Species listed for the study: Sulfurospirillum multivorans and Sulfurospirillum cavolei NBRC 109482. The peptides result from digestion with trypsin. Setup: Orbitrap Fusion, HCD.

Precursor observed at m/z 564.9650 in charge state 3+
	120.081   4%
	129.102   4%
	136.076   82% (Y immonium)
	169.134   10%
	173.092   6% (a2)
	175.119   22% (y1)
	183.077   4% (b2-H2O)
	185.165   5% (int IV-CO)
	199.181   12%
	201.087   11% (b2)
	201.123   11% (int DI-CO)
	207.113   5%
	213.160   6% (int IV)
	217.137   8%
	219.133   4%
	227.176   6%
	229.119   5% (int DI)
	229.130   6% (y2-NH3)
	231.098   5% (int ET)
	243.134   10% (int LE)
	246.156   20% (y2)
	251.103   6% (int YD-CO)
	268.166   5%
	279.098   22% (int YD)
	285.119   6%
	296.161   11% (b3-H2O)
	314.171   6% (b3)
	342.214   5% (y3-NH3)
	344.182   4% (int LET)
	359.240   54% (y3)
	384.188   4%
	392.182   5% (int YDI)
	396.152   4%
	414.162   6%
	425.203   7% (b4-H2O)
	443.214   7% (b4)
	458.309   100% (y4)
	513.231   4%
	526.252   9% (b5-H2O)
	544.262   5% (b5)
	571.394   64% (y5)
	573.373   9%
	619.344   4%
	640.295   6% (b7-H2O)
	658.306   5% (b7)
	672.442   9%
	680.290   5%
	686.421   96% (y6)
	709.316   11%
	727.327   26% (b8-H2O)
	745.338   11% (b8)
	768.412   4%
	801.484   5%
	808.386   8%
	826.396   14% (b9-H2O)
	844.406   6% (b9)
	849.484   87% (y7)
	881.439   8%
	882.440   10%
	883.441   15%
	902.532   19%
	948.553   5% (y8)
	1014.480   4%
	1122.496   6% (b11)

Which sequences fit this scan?
* EALETGGSVYDIVLAR (secure)

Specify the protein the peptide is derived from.
Aspartate ammonia-lyase (aspA2, A0AA86E0R0, Sulfurospirillum multivorans), residues 427 to 442.